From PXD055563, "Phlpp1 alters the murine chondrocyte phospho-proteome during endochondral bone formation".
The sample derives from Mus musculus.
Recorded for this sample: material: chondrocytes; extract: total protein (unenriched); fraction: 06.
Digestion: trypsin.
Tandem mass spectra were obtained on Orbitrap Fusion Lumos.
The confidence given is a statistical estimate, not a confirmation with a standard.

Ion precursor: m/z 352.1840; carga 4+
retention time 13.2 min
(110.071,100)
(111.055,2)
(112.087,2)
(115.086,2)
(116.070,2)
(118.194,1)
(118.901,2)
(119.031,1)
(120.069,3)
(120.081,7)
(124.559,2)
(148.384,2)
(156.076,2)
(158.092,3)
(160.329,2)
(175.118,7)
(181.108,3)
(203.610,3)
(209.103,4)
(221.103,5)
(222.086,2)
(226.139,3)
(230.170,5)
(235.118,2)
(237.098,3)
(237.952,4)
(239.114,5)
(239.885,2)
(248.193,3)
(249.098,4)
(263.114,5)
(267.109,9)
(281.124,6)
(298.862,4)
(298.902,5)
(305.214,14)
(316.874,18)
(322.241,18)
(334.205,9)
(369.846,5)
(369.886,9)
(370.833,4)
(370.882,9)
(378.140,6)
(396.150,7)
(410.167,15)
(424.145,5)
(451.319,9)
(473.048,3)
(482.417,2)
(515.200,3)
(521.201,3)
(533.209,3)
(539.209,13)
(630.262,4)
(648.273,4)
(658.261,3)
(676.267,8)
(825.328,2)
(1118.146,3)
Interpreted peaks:
ion	m/z
y1 +K(+304.21)	451.32
b2 +(+42.01)-TH	281.12
b3 +E	410.17
b4 +E	539.21
b5 +H	676.27
b2-H2O	263.11
b4-H2O	521.20
b5-H2O	658.26
a1	116.07
a5	648.27
internal HA-CO	181.11
internal HA	209.10
internal HE-CO	239.11
internal HE-H2O	249.10
internal HE	267.11
internal HEE-H2O	378.14
internal HEE	396.15
internal HEEH	533.21
Imm-H	110.07
whole tag	305.21
Proposed sequence: (+42.01)-THEEHHAAK(+304.21)
Confidence: 0.98
PTMs: acetylation on the N-terminus and a TMTpro tag on K9 | Calculated monoisotopic mass: 1404.7071 Da | Mass error: -0.1 ppm | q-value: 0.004 | Protein: ATP-dependent 6-phosphofructokinase, muscle type (Pfkm, P47857) | Taxon: Mus musculus | Precursor neutral mass: 1404.707 Da | Order taken from the database: T1-H2, H6-A8